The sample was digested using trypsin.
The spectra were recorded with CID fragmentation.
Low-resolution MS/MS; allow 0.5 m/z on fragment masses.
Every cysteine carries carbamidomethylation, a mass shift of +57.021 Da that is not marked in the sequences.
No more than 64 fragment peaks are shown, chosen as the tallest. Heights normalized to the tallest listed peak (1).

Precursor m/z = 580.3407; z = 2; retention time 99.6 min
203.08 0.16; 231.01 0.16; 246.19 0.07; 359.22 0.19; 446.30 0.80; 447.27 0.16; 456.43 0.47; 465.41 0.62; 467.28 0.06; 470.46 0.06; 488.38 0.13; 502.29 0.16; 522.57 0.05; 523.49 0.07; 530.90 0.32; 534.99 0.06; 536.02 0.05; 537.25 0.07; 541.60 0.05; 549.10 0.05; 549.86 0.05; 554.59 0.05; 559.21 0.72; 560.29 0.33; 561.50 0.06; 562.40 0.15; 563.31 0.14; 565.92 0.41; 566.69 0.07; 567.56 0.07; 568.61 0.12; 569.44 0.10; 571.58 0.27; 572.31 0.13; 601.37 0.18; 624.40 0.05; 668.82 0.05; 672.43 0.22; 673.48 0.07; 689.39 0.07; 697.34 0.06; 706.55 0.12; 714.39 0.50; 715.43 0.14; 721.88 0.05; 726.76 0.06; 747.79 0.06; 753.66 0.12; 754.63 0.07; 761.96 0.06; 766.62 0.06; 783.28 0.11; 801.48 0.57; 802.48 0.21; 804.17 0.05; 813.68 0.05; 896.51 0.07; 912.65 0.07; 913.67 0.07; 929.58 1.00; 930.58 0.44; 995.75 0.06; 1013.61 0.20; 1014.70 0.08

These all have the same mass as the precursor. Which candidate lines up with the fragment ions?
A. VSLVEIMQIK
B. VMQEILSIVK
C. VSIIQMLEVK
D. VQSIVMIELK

B fits best. Matched b and y ions by option: 2 for A, 14 for B, 7 for C and 4 for D.

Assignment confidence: 99%
Fragment assignments:
203.08 → a2
231.01 → b2
246.19 → y2
359.22 → b3 or y3
446.30 → y4
447.27 → y4 iso1
465.41 → y8²⁺
488.38 → b4
530.90 → y9²⁺
559.21 → y5
560.29 → y5 iso1
571.58 → precursor-H2O²⁺
572.31 → precursor-NH3²⁺
601.37 → b5
672.43 → y6
673.48 → y6 iso1
697.34 → b6-NH3
714.39 → b6
715.43 → b6 iso1
801.48 → y7
802.48 → y7 iso1
896.51 → b8-H2O
929.58 → y8
930.58 → y8 iso1
1013.61 → b9
1014.70 → b9 iso1